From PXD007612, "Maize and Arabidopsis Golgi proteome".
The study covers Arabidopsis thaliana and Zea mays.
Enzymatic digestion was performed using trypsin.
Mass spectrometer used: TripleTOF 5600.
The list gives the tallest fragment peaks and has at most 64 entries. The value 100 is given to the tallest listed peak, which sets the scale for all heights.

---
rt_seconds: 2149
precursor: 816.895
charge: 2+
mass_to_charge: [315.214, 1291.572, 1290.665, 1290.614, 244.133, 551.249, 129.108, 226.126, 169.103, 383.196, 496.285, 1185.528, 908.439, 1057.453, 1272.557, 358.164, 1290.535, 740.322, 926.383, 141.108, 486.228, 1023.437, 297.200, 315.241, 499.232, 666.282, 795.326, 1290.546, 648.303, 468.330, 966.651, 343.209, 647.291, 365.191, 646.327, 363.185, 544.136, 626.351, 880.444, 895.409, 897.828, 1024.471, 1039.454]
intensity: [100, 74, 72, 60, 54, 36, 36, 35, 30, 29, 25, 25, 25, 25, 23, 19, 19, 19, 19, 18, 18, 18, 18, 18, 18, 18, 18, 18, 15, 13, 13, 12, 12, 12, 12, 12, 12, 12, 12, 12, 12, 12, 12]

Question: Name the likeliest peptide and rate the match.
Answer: VSGVPAVDLEDGEMKS, probability 99%

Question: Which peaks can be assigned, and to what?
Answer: 1290.614 (y12), 244.133 (b3), 551.249 (y5), 226.126 (b3-H2O), 169.103 (b2-H2O), 383.196 (internal PAVD), 496.285 (internal PAVDL), 908.439 (y8), 1272.557 (y12-H2O), 358.164 (internal DLE), 1023.437 (y9), 666.282 (y6), 795.326 (y7), 343.209 (b4), 365.191 (y3)

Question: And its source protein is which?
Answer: Integral membrane protein like (B6TCN0, Zea mays), residues 329 to 344 (other genes whose proteins hold it: 2).

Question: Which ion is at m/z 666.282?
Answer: m/z 666.282 corresponds to y6, i.e. the last 6 residues (DGEMKS), charge 1+.

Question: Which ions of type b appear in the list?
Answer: b3 and b4.